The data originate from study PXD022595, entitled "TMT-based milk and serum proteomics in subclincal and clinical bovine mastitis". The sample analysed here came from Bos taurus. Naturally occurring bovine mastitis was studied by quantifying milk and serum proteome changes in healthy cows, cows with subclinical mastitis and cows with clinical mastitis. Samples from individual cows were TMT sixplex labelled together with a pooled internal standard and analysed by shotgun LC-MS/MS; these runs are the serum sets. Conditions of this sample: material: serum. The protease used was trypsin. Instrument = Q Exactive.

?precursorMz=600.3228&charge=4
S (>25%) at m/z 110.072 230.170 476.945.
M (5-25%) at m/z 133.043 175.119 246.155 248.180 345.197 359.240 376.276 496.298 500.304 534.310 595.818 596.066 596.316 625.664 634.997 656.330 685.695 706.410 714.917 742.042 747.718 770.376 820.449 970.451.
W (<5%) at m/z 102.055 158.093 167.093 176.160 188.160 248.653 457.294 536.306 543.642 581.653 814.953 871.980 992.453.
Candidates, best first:
1. (tmt)-DGTRK(tmt)PVTDAENC(cam)HLAR (99%)
Chemical formula: C94[13C]8H170N30[15N]2O32S
Explained intensity: 79%
Cleavages seen: 8 of 16
From protein: Serotransferrin (TF, Q29443)
Residues: 591-607
Residues whose order the peaks leave open: G2-D9, A10-E11
Peak annotations: imm. H (110.072), whole tag (230.170), b9^3 (476.945), y1 (175.119), parent-NH3^4 M+1 (596.316), parent-NH3^4 (596.066), y3 (359.240), y4 (496.298), imm. C(cam) (133.043), y8 (970.451), b9^2 (714.917), y2 (246.155), b5-NH3^2 (500.304), y6 (770.376), parent-H2O^4 (595.818), y5 (656.330), b1 (345.197), b13^3 (634.997), b12^3 (581.653), y4^2 (248.653), b11^3 (543.642), imm. E (102.055), b11^2 (814.953), b12^2 (871.980), y1-NH3 (158.093)